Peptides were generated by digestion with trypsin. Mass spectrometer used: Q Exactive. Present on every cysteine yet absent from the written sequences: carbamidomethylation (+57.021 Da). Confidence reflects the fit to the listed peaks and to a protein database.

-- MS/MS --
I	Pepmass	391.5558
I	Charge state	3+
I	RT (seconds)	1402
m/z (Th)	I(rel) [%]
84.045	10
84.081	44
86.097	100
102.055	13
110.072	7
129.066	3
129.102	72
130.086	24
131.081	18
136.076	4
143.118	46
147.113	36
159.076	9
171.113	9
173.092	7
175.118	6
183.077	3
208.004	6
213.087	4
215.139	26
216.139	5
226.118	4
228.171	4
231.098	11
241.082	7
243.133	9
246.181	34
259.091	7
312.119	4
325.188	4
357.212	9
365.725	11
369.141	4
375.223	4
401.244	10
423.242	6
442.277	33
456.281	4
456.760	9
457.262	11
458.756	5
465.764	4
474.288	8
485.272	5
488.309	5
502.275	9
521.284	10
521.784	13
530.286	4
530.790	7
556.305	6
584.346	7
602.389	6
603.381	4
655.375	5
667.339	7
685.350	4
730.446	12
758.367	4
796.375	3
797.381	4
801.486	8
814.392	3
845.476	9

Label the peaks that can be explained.
y1 +K = 147.113, y2 +V = 246.181, y3 +E = 375.223, y4 +V = 474.288, y5 +K = 602.389, y7 +GA = 730.446, y7²⁺ = 365.725, y8 +A = 801.486, y8²⁺ = 401.244, y9²⁺ +E = 465.764, y10²⁺ +E = 530.286, b2 +LE = 243.133, y1-H2O = 129.102, y1-NH3 = 130.086, y2-H2O = 228.171, y3-H2O = 357.212, y4-H2O = 456.281, y4-NH3 = 457.262, y9-H2O²⁺ = 456.760, y10-H2O²⁺ = 521.284, a2 = 215.139, internal AG = 129.066, internal EE-CO = 231.098, internal EE-H2O = 241.082, internal EE = 259.091, E-H2O immonium = 84.045, K-NH3 immonium = 84.081, L/I immonium = 86.097, E immonium = 102.055, y10-H2O²⁺ 13C = 521.784

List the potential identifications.
LEEAGAKVEVK, firm, 99%

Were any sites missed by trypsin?
Yes, 1; the enzyme did not cut after K7.

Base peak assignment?
m/z 86.097, ion L/I immonium, the immonium ion of leucine or isoleucine.

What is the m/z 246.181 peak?
Peak at m/z 246.181, assigned y2: the last 2 residues (VK), charge 1+.